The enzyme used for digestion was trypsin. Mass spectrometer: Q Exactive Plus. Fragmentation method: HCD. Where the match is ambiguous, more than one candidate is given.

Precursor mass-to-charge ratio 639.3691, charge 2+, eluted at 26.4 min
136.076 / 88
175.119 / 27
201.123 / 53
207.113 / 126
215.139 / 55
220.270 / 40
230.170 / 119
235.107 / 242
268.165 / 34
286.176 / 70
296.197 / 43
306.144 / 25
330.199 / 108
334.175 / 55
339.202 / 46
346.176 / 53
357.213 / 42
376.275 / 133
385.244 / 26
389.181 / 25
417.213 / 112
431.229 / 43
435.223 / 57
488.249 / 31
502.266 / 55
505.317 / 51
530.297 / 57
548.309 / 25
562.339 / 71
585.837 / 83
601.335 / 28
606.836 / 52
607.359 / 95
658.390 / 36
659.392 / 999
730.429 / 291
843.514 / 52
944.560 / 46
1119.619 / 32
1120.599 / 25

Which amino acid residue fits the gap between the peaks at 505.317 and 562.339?
Observed 57.022, residue mass 57.021, matched to glycine (G).

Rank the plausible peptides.
1) AYVTLAPGEK[TMT6plex]: very strong

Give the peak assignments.
- 659.392: y4
- 730.429: y5
- 235.107: b2
- 376.275: y1
- 207.113: a2
- 230.170: tag ion
- 417.213: b4-H2O
- 136.076: imm(Y)
- 562.339: y3
- 286.176: internal-TLA
- 530.297: b5-H2O
- 435.223: b4
- 334.175: b3
- 215.139: internal-TL
- 201.123: internal-VT
- 843.514: y6
- 505.317: y2
- 339.202: internal-LAPG
- 944.560: y7
- 268.165: internal-TLA-H2O
- 601.335: b6-H2O
- 385.244: internal-VTLA
- 548.309: b5

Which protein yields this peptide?
Large ribosomal subunit protein uL23 (rplW, A0A6P1ZCS1), residues 80 to 89.